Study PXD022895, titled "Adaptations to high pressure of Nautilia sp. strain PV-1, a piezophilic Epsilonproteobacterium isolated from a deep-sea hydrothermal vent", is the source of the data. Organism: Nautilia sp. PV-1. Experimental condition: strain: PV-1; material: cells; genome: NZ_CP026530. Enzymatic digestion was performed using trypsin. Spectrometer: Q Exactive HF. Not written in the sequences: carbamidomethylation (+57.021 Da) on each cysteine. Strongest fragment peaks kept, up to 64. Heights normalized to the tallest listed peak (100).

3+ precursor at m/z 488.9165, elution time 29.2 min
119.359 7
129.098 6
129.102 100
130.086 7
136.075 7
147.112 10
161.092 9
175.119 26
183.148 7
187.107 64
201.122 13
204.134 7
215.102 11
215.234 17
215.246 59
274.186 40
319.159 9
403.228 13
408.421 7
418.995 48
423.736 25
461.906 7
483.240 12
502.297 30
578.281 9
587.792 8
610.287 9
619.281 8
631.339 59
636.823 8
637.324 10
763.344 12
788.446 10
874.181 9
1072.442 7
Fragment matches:
ion	m/z
y1+ +R	175.119
y2+ +V	274.186
y3+ +E	403.228
y4+ +V	502.297
y5+ +E	631.339
y7++ +SK	423.736
y10-H2O++	610.287
precursor-NH3+++	483.240
Shortlist:
  KVEM(ox)DSKEVEVR: almost certain, 99%
Modifications: oxidation on M4
Chemical formula: C60H105N17O23S
Monoisotopic mass: 1463.7290 Da
Precursor mass error: -0.9 ppm
Backbone bonds with an ion: 6 of 11
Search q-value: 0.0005
Protein: N5-carboxyaminoimidazole ribonucleotide mutase (purE, B9L665)
Precursor neutral mass: 1463.728 Da
Stretches of unproven order: K1-D5, S6-K7